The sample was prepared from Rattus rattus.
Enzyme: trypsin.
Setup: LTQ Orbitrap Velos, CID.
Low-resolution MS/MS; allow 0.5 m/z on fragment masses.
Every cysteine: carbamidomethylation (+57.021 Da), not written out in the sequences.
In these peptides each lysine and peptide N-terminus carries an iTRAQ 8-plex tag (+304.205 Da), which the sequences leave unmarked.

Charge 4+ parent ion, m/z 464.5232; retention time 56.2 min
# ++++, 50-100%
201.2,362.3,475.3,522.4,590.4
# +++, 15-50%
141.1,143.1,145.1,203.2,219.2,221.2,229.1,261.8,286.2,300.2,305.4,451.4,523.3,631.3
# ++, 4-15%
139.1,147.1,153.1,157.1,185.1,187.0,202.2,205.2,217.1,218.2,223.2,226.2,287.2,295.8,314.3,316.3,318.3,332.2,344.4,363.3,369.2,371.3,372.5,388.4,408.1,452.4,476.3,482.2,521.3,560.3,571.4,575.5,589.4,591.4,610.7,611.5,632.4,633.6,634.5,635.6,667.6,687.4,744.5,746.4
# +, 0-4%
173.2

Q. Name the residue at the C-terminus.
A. Lysine, symbol K.

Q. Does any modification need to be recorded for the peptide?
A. No modification to report.

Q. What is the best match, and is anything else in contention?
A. GIDPFSLDALAK
Confidence: 0.99

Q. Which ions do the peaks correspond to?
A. y1²⁺ 226.2, y2²⁺ 261.8, b1 362.3, b1+i 363.3, y1 451.4, b2 475.3, b2+i 476.3, y2 522.4, y2+i 523.3, b8²⁺ 575.5, b3 590.4, b3+i 591.4, y9²⁺ 633.6, b10²⁺ 667.6, b4 687.4